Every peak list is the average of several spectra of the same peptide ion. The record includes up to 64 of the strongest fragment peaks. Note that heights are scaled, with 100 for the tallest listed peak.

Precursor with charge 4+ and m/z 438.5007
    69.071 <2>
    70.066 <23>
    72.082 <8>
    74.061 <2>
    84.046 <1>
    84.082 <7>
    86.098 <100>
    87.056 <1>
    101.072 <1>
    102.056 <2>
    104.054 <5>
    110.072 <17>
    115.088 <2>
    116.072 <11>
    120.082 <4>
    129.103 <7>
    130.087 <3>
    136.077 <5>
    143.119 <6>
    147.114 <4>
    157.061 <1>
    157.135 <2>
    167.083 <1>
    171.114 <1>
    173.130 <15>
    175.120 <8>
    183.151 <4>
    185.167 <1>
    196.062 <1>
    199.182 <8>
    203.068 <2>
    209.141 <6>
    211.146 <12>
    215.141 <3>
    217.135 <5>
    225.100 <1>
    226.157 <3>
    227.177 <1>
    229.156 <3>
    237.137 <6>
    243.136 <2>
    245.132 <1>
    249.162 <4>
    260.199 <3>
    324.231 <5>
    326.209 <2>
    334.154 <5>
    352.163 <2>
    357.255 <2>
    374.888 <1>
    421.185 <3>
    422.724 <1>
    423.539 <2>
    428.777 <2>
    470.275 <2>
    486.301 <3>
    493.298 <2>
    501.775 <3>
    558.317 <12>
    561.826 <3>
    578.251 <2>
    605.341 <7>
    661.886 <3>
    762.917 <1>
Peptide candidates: {"LLSDISHELRTPLTR": "99%"}
Bond coverage: 8 of 14
Protein: Sensor histidine kinase CpxA (cpxA, P0AE82)
Stretches of unproven order: S3-D4, L9-T11, P12-T14
Annotation: 175.120 y1 | 486.301 y4 | 428.777 y7²⁺ | 493.298 y8²⁺ | 561.826 y9²⁺ | 374.888 y9³⁺ | 605.341 y10²⁺ | 661.886 y11²⁺ | 762.917 y13²⁺ | 227.177 b2 | 199.182 a2 | 183.151 int(PL-CO) | 203.068 int(SD) | 211.146 int(PL) | 215.141 int(LT) | 225.100 int(SH) | 243.136 int(EL) | 70.066 imm. P | 74.061 imm. T | 84.046 imm. E-H2O | 86.098 imm. L/I | 102.056 imm. E | 110.072 imm. H

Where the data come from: Taxon: Escherichia coli. MS2 fragmentation method: HCD.